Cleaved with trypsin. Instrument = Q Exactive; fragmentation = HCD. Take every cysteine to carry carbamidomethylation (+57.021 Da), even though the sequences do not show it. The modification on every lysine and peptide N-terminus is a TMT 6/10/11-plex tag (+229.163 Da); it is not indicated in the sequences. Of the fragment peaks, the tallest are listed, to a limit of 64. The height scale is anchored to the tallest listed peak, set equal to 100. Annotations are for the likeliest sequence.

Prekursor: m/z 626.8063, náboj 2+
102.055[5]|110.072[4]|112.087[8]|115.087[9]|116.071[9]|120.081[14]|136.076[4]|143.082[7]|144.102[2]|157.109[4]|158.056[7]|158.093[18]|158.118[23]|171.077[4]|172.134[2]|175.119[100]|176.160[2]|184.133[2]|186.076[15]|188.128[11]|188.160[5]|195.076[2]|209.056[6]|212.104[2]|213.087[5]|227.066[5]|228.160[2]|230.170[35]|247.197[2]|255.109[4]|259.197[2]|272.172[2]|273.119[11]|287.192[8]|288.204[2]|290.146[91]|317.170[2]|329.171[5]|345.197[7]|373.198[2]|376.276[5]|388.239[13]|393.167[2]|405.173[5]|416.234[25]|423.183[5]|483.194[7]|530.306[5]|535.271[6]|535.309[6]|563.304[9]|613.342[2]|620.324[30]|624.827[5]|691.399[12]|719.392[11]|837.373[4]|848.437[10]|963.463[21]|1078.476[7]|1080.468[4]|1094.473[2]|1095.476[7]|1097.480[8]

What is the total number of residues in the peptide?
9 residues long.

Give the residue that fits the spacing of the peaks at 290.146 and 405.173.
Delta = 115.027; match: aspartate (D) (residue mass 115.027).

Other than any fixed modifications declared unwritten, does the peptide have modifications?
No, none.

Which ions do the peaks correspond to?
175.119 y1; 290.146 y2; 405.173 y3; 837.373 y7; 287.192 b1; 416.234 b2; 563.304 b3; 620.324 b4; 719.392 b5; 848.437 b6; 963.463 b7; 157.109 y1-H2O; 158.093 y1-NH3; 273.119 y2-NH3; 259.197 a1; 388.239 a2; 535.309 a3; 691.399 a5; 102.055 imm(E); 112.087 imm(R-NH3); 120.081 imm(F); 230.170 whole tag

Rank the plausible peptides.
GEFGVEDDR [confident]

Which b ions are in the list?
b1, b2, b3, b4, b5, b6 and b7.

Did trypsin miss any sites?
Zero.